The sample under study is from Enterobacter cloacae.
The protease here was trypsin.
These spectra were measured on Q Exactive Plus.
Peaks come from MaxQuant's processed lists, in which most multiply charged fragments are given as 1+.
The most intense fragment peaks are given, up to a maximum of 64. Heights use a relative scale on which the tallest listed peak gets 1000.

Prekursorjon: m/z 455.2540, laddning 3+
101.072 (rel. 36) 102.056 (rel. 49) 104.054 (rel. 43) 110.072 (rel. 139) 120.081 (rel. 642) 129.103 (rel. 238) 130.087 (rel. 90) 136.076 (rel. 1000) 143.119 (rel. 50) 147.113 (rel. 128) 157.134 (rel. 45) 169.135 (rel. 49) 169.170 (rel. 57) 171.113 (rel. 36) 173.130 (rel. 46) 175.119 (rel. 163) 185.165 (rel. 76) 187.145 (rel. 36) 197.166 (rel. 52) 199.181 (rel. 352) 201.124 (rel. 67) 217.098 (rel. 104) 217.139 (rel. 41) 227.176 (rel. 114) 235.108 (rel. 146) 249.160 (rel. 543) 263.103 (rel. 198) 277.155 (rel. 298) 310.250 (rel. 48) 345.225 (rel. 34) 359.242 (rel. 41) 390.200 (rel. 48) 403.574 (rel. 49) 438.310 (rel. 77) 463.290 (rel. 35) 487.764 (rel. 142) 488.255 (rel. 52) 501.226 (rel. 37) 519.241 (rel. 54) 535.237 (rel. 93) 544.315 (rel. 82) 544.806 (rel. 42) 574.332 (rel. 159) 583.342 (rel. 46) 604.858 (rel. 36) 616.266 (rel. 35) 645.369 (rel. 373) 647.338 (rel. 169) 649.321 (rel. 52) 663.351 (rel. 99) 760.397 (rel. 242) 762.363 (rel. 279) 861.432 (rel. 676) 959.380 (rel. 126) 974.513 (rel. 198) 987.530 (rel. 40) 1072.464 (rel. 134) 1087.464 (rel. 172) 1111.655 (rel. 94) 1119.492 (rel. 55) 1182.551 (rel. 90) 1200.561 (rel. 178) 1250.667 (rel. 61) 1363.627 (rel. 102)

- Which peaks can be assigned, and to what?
  102.056 imm E | 129.103 y1-H2O | 130.087 y1-NH3 | 136.076 imm Y | 147.113 y1 | 199.181 int. LI-CO | 227.176 int. LI | 249.160 a2 | 277.155 b2 | 390.200 y3 | 487.764 y8++ | 501.226 y4-H2O | 519.241 y4 | 544.806 b9++ | 647.338 y5 | 762.363 y6 | 861.432 y7 | 974.513 y8 | 1250.667 y10

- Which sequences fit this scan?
  LYLIVDKENEK (0.99)

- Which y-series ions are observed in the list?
  y1, y3, y4, y5, y6, y7, y8 and y10.

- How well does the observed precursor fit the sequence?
  Error +0.5 ppm vs. calculated m/z 455.2538.

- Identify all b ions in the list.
  b2 and b9.